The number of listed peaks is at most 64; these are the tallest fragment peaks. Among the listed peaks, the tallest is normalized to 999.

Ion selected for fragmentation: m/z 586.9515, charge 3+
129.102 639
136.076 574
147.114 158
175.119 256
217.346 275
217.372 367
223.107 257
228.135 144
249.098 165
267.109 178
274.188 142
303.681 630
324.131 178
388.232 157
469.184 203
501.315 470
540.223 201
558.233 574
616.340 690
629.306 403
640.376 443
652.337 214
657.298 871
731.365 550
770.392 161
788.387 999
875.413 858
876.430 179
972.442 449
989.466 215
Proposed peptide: EHGYAVLNSGDDLNVR - 99%
Theoretical neutral mass: 1757.8333 Da; Cleavages seen: 13 of 15; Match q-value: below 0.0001; From protein: Lactose phosphotransferase system repressor (IGS65_005465, A0AAX1K0S1); Residues: 49-64; Protein's organism: Streptococcus mutans; Observed mass: 1757.833 Da; Residues the ladder does not order: E1-H2, Y4-A5
What each peak is:
m/z 175.12: y1
m/z 274.19: y2
m/z 388.23: y3
m/z 501.32: y4
m/z 616.34: y5
m/z 731.37: y6
m/z 788.39: y7
m/z 875.41: y8
m/z 989.47: y9
m/z 267.11: b2
m/z 324.13: b3
m/z 558.23: b5
m/z 657.30: b6
m/z 770.39: b7
m/z 972.44: y9-NH3
m/z 249.10: b2-H2O
m/z 469.18: b4-H2O
m/z 540.22: b5-H2O
m/z 629.31: a6
m/z 228.14: internal-LN
m/z 136.08: imm Y

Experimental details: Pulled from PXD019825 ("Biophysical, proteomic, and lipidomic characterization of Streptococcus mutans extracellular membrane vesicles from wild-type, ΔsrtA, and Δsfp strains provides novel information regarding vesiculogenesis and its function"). The sample under study is from Streptococcus mutans serotype C. Experimental condition: material: cytoplasmic membrane; medium: Terleckyj defined medium; genotype: wild type. The protein sample was treated with trypsin for digestion. Spectra from Q Exactive HF.